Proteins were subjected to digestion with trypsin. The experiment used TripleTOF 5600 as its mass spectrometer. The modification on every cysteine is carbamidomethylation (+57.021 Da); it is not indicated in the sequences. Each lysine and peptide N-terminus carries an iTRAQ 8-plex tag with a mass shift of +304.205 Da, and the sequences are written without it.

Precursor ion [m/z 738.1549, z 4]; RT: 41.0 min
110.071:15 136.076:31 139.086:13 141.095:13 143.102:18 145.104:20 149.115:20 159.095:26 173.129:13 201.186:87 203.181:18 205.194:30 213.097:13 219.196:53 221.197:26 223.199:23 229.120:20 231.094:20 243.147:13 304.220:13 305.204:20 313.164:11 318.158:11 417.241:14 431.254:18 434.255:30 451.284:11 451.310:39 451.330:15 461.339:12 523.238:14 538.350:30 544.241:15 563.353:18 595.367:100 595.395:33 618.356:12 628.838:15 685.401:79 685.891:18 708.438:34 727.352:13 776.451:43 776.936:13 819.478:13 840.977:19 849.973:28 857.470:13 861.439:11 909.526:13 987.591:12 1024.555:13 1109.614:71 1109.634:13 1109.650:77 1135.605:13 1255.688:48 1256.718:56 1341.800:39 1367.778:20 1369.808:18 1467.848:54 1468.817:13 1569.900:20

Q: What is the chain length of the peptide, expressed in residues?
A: Peptide length = 20 residues.

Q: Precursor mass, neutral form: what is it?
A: (m/z − 1.00728) × 4 = 2948.590 Da.

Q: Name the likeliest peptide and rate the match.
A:
  EKGADFLVTEVENGGSLGSK: 99%

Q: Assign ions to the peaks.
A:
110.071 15 n/a
136.076 31 n/a
139.086 13 n/a
141.095 13 n/a
143.102 18 n/a
145.104 20 n/a
149.115 20 n/a
159.095 26 n/a
173.129 13 n/a
201.186 87 n/a
203.181 18 n/a
205.194 30 n/a
213.097 13 n/a
219.196 53 n/a
221.197 26 n/a
223.199 23 n/a
229.120 20 n/a
231.094 20 n/a
243.147 13 n/a
304.220 13 n/a
305.204 20 n/a
313.164 11 n/a
318.158 11 n/a
417.241 14 n/a
431.254 18 n/a
434.255 30 b1
451.284 11 n/a
451.310 39 y1
451.330 15 n/a
461.339 12 n/a
523.238 14 n/a
538.350 30 y2
544.241 15 n/a
563.353 18 n/a
595.367 100 y3
595.395 33 n/a
618.356 12 n/a
628.838 15 n/a
685.401 79 b7++
685.891 18 n/a
708.438 34 n/a
727.352 13 n/a
776.451 43 b9-H2O++
776.936 13 b9-NH3++
819.478 13 n/a
840.977 19 b10-H2O++
849.973 28 b10++
857.470 13 n/a
861.439 11 n/a
909.526 13 y7
987.591 12 n/a
1024.555 13 n/a
1109.614 71 n/a
1109.634 13 b5
1109.650 77 n/a
1135.605 13 y9-NH3
1255.688 48 n/a
1256.718 56 b6
1341.800 39 a7
1367.778 20 n/a
1369.808 18 b7
1467.848 54 n/a
1468.817 13 n/a
1569.900 20 b9

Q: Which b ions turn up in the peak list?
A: b1, b5, b6, b7, b9 and b10.

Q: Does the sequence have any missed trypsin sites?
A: missed=1; after K2.